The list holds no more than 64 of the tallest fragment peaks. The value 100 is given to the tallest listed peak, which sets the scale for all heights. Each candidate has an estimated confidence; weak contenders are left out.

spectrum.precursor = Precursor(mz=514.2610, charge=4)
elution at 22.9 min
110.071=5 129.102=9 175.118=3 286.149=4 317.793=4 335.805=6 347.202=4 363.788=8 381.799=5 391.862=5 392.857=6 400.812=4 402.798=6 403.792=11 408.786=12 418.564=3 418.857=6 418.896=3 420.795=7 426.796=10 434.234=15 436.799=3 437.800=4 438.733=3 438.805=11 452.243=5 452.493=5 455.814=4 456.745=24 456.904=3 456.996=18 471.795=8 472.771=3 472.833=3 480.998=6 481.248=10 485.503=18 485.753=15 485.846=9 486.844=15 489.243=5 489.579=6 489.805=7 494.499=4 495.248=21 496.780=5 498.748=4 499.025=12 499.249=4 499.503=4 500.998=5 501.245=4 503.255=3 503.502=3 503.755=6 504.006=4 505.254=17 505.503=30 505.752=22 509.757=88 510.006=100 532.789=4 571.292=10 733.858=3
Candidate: DDGRRTLRVQGNDHSATR (confidence 90%)
Formula: C80H136N34O30 | Share of listed intensity explained: 49% | Cleavages seen: 8 of 17 | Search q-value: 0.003 | Order not fixed by the main ion series: G3-G11, A16-T17
Peak labels: y1 175.118, y3 347.202, y4 434.234, y5 571.292, y5(2+) 286.149, y16(4+) 456.745, y17(4+) 485.503, b11(3+) 418.896, b12(3+) 456.904, b13(3+) 495.248, b13-17(2+) 733.858, precursor-18(4+) 509.757, precursor-17(4+) 510.006, Imm-H 110.071, y16(4+)+i 456.996, y17(4+)+i 485.753

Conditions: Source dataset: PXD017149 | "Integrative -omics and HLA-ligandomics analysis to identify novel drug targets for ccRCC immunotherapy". The material is from Homo sapiens. Recorded for this sample: material: tumor tissue; clinical group: clear cell renal cell carcinoma; extract: HLA class II peptides (Tü39 and L243 immunoprecipitation). The peptides went into the measurement without being digested by a protease. MS instrument: LTQ Orbitrap | fragmentation: HCD.